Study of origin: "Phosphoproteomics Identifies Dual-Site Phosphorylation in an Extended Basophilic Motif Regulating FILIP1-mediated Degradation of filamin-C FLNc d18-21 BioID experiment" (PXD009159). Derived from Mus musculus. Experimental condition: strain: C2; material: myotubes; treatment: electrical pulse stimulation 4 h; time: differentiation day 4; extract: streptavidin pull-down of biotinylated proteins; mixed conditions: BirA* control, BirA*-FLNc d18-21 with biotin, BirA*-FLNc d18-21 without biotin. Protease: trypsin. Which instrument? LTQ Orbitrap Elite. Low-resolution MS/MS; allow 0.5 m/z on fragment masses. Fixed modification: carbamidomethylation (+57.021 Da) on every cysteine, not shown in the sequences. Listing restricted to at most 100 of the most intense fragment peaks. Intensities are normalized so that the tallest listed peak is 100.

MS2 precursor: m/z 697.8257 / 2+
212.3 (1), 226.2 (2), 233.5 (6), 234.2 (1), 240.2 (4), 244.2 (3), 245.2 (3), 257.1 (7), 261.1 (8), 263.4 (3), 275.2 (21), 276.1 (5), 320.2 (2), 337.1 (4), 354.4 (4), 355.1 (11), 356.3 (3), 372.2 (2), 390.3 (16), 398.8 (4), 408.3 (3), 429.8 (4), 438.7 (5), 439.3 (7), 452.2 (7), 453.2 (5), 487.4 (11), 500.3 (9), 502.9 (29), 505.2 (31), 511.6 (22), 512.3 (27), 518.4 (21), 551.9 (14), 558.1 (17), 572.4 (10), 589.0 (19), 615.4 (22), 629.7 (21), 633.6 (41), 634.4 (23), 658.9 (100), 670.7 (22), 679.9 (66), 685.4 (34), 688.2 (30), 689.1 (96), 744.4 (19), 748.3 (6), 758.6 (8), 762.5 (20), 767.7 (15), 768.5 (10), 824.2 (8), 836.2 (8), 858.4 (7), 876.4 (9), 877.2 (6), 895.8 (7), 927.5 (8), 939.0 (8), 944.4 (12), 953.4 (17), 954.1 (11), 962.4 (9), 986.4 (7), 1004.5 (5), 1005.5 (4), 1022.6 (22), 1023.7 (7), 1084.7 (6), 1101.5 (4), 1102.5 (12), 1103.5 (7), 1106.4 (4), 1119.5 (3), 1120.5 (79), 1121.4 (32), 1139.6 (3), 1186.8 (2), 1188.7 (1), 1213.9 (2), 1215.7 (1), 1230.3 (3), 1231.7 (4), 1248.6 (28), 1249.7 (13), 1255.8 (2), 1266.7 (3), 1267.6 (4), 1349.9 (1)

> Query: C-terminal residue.
Lysine [K].

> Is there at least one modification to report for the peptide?
Yes, this peptide has cyclisation to pyroglutamate on the N-terminus.

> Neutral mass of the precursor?
A neutral mass of 1393.637 Da follows from (m/z − 1.00728) × 2.

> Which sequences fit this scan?
(-17.03)-QSSSPYEDKDKK
Probability: 0.99

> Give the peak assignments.
275.2 is y(2) | 390.3 is y(3) | 518.4 is y(4) | 633.6 is y(5) | 1022.6 is y(8) | 1120.5 is b(10) | 1248.6 is b(11) | 500.3 is y(4)-H2O | 1004.5 is y(8)-H2O | 1266.7 is y(11)-NH3 | 355.1 is b(4)-H2O | 452.2 is b(5)-H2O | 1102.5 is b(10)-H2O | 1231.7 is b(11)-NH3 | 615.4 is b(6)-H2O or y(5)-H2O | 744.4 is b(7)-H2O or y(6)-H2O | 762.5 is y(6) or b(7) | 689.1 is p-H2O(2+) | 1023.7 is y(8) isotope | 1121.4 is b(10) isotope | 1249.7 is b(11) isotope

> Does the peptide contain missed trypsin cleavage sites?
2, on the C-terminal side of K9 and K11.

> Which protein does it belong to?
Serine/arginine repetitive matrix protein 2 (Srrm2, Q8BTI8), residues 330 to 341.

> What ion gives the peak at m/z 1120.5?
m/z 1120.5 is due to b(10), that is, the first 10 residues (QSSSPYEDKD), charge 1+.